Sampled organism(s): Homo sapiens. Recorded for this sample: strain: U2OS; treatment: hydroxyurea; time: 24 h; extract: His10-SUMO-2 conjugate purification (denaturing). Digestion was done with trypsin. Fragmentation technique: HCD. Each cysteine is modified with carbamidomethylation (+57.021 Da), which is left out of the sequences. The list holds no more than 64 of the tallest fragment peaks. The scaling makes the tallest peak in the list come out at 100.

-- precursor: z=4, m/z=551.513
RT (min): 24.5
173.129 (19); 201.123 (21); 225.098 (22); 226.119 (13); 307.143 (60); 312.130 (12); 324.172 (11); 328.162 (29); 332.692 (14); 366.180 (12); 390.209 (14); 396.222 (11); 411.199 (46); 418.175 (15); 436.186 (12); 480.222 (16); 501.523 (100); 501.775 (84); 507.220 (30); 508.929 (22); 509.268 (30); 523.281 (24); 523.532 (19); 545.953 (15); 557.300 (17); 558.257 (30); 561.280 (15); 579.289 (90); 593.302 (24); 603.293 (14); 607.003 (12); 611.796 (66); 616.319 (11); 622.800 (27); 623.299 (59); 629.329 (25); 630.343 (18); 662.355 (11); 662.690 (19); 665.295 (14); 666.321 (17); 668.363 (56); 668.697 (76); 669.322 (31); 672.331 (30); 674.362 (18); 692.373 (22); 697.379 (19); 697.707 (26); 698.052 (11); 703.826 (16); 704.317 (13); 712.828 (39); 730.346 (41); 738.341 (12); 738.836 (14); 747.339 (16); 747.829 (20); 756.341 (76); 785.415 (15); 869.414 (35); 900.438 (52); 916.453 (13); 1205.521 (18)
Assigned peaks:
mz,ion
307.143,y2 +CK
436.186,y3 +E
507.220,y4 +A
665.295,y6 +GT
611.796,y11++
712.828,y13++ +SD
756.341,y14++ +S
324.172,b3 +VSH
411.199,b4 +S
579.289,b6 +PA
692.373,b7 +L
390.209,b8++ +S
418.175,y3-H2O
703.826,y13-H2O++
704.317,y13-NH3++
747.339,y14-H2O++
747.829,y14-NH3++
561.280,b6-H2O
674.362,b7-H2O
312.130,internal-SHS
Top candidate: VSHSPALSSDVRSTNGTAECK 0.90
Intensity explained: 34%; Cleavages seen: 10 of 20; From protein: AT-rich interactive domain-containing protein 2 (ARID2, Q68CP9); Protein positions: 1493-1513; Protein's organism: Homo sapiens; Order not shown by the fragments: V1-H3, P5-A6, S9-D10, V11-N15, G16-T17, C20-K21